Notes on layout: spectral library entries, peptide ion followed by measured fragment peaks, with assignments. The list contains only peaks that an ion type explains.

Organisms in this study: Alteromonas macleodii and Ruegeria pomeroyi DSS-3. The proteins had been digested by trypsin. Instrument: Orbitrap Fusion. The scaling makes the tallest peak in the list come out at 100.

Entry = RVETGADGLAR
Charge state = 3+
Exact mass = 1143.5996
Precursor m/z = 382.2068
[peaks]
543.29 100 "b5"
416.26 95 "y4"
175.12 93 "y1"
246.16 66 "y2"
531.29 63 "y5"
385.22 30 "b3"
586.33 28 "a6"
158.09 25 "y1-17"
614.32 24 "b6"
359.24 21 "y3"
515.29 21 "a5"
256.18 19 "b2"
229.13 16 "y2-17"
486.27 16 "b4"
468.26 15 "b4-18"
513.28 15 "y5-18"
234.63 15 "b4-18^2+"
525.28 13 "b5-18"
357.22 12 "a3"
159.08 10 "internal-TG"
602.32 9 "y6"
171.11 9 "internal-GL"
END
How sure: 0.99

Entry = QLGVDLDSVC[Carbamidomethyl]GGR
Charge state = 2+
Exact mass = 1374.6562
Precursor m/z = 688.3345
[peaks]
978.43 100 "y9"
1134.52 98 "y11"
635.29 72 "y6"
750.32 62 "y7"
214.15 61 "a2"
863.40 55 "y8"
679.33 48 "prec-18^2+"
449.19 28 "y4"
272.12 28 "internal-GVD"
175.12 24 "y1"
242.15 24 "b2"
224.14 20 "b2-18"
299.17 18 "b3"
496.24 18 "b5-17"
495.26 18 "b5-18"
225.12 17 "b2-17"
289.16 15 "y3"
1077.49 15 "y10"
548.26 14 "y5"
281.16 14 "b3-18"
381.21 13 "b4-17"
201.12 13 "internal-DL-28"
432.16 11 "y4-17"
380.23 10 "b4-18"
157.10 9 "internal-GV"
282.14 8 "b3-17"
229.12 6 "internal-DL"
960.42 6 "y9-18"
158.09 6 "y1-17"
1247.60 5 "y12"
723.37 5 "b7-18"
961.41 5 "y9-17"
171.11 4 "internal-LG"
END
How sure: 0.99